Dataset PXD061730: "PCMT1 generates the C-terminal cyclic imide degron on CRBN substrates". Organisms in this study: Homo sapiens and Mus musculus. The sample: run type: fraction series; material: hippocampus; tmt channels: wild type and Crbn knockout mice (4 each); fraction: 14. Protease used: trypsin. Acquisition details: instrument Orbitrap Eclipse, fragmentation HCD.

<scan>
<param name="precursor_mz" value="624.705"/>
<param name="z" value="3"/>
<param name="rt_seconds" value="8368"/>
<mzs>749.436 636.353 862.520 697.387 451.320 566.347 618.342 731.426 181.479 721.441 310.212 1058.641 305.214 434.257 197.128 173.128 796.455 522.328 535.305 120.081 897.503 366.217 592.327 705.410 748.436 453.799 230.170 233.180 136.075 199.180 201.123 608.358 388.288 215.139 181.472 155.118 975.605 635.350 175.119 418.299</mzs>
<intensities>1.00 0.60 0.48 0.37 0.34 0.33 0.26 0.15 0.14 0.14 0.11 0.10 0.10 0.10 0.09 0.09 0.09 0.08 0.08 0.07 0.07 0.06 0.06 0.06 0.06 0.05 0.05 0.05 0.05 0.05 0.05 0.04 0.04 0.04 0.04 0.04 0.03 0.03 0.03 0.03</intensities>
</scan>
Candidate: [+304.2071]-ETTIIITVMDK[+304.2071] (confidence 99%)
Modified residues: a TMTpro tag on the N-terminus and a TMTpro tag on K11
Formula: C71[13C]14H148N14[15N]4O25S
Explained intensity: 81%
Bond coverage: 10 of 10
Precursor neutral mass: 1871.093 Da
Order not shown by the fragments: none
Labelled peaks: 749.44 [b4]; 636.35 [b3]; 862.52 [b5]; 697.39 [y3]; 451.32 [y1]; 566.35 [y2]; 618.34 [b3-H2O]; 731.43 [b4-H2O]; 721.44 [a4]; 1058.64 [b7-H2O]; 305.21 [intact tag]; 434.26 [b1]; 197.13 [internal TI-H2O]; 173.13 [internal TV-CO]; 796.46 [y4]; 535.31 [b2]; 897.50 [y5]; 201.12 [internal TV]; 608.36 [a3]; 215.14 [internal TI]; 975.61 [b6]